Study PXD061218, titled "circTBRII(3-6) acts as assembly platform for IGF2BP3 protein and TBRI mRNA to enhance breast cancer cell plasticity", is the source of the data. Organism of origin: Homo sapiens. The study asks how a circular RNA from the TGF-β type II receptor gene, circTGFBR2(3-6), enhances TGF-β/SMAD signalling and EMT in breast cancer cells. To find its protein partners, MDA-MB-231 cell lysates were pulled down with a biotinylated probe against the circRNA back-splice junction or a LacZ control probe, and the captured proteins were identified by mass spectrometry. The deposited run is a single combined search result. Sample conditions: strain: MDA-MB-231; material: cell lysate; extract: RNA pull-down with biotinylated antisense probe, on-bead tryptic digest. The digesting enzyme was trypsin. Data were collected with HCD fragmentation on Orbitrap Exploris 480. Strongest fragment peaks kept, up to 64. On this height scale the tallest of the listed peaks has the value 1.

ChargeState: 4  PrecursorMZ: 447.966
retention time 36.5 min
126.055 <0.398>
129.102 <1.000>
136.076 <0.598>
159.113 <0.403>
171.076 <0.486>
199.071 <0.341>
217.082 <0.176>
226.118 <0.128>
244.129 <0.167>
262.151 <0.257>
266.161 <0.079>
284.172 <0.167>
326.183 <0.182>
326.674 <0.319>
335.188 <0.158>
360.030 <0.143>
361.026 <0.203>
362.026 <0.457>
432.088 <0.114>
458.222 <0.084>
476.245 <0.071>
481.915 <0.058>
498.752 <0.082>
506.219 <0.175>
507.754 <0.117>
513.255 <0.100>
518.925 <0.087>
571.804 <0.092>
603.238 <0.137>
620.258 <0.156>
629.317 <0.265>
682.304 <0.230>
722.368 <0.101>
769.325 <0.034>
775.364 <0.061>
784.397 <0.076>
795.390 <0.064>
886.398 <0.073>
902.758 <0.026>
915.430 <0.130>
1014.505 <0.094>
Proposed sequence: ESESVDKVMDQKEHK
Confidence in the match: 99%
PTMs: none
Chemical formula: C73H121N21O29S
Calculated monoisotopic mass: 1787.8360 Da
Intensity explained: 47%
Bond coverage: 9 of 14
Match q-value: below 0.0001
Organism: Homo sapiens
Precursor neutral mass: 1787.835 Da
Residues whose order the peaks leave open: E1-S2, S4-V5, Q11-E13, H14-K15
Ions assigned:
126.055 <0.398> (?)
129.102 <1.000> (y1-H2O)
136.076 <0.598> (?)
159.113 <0.403> (?)
171.076 <0.486> (?)
199.071 <0.341> (b2-H2O)
217.082 <0.176> (b2)
226.118 <0.128> (?)
244.129 <0.167> (?)
262.151 <0.257> (y4-H2O^2)
266.161 <0.079> (y2-H2O)
284.172 <0.167> (y2)
326.183 <0.182> (y5-H2O^2)
326.674 <0.319> (y5-NH3^2)
335.188 <0.158> (y5^2)
360.030 <0.143> (?)
361.026 <0.203> (?)
362.026 <0.457> (?)
432.088 <0.114> (?)
458.222 <0.084> (y7^2)
476.245 <0.071> (?)
481.915 <0.058> (y12^3)
498.752 <0.082> (y8-H2O^2)
506.219 <0.175> (?)
507.754 <0.117> (y8^2)
513.255 <0.100> (?)
518.925 <0.087> (?)
571.804 <0.092> (y9^2)
603.238 <0.137> (?)
620.258 <0.156> (?)
629.317 <0.265> (y10^2)
682.304 <0.230> (?)
722.368 <0.101> (y12^2)
769.325 <0.034> (?)
775.364 <0.061> (?)
784.397 <0.076> (y6)
795.390 <0.064> (?)
886.398 <0.073> (?)
902.758 <0.026> (?)
915.430 <0.130> (y7)
1014.505 <0.094> (y8)